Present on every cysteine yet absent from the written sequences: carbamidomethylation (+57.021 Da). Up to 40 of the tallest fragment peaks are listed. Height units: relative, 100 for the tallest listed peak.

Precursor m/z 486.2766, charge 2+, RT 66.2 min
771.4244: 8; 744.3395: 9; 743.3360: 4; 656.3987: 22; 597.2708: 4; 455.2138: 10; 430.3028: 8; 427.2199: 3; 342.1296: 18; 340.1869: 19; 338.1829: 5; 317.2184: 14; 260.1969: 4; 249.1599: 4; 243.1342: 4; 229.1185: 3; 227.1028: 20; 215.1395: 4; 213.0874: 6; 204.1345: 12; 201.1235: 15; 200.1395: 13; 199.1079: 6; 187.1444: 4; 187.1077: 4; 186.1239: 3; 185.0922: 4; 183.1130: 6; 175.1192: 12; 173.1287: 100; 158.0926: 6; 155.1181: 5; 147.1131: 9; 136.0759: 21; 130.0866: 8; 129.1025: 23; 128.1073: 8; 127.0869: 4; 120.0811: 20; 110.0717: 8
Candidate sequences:
  SIDPELLGK - 99%
Chemical formula: C43H74N10O15
Calculated mass: 970.5335 Da
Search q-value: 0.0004
Protein's organism: Mus musculus
Order not fixed by the main ion series: S1-I2, P4-E5
Peaks accounted for:
147.1131  y1
204.1345  y2
317.2184  y3
430.3028  y4
656.3987  y6
771.4244  y7
201.1235  b2
129.1025  y1-H2O
130.0866  y1-NH3
186.1239  y2-H2O
187.1077  y2-NH3
183.1130  b2-H2O
173.1287  a2
185.0922  internal DP-CO
199.1079  internal PE-CO
213.0874  internal DP
215.1395  internal EL-CO
227.1028  internal PE
229.1185  internal ID
243.1342  internal EL
340.1869  internal PEL
342.1296  internal DPE
455.2138  internal IDPE

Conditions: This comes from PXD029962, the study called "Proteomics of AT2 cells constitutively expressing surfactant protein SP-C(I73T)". The material is from Mus musculus. Sample details: strain: C57BL/6J; material: isolated lung alveolar type 2 cells; genotype: wild type (WT/CreERT). The peptides result from digestion with trypsin. Fragmentation: HCD; instrument: Q Exactive HF.